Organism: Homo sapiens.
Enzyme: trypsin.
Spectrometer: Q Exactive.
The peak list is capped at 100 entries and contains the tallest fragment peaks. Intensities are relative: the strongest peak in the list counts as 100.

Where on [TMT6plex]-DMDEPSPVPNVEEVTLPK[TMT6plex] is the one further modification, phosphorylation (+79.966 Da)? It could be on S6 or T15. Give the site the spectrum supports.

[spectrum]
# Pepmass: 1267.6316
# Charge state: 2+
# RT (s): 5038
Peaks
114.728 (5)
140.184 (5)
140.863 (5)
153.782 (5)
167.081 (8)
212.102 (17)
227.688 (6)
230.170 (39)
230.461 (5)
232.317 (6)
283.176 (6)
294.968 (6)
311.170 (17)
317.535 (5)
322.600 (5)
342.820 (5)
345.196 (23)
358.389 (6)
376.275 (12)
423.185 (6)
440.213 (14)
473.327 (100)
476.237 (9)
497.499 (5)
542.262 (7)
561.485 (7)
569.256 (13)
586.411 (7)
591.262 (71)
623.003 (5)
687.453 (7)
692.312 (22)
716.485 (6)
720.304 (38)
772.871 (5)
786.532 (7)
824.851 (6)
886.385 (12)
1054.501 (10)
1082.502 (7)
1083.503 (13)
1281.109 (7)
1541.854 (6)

Localization to S6 is in line with y4 at 687.453 and y5 at 786.532; localization to T15 is not. Modification site S6, peptide [TMT6plex]-DMDEPS[Phospho]PVPNVEEVTLPK[TMT6plex].

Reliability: very high
What each peak is: internal PN = 212.102, whole tag = 230.170, internal VPN = 311.170, b1 = 345.196, y1 = 376.275, internal PNVE = 440.213, y2 = 473.327, b2 = 476.237, internal PNVEE = 569.256, y3 = 586.411, b3 = 591.262, y4 = 687.453, a4 = 692.312, b4 = 720.304, y5 = 786.532, b6-H3PO4 = 886.385, b8-H3PO4 = 1082.502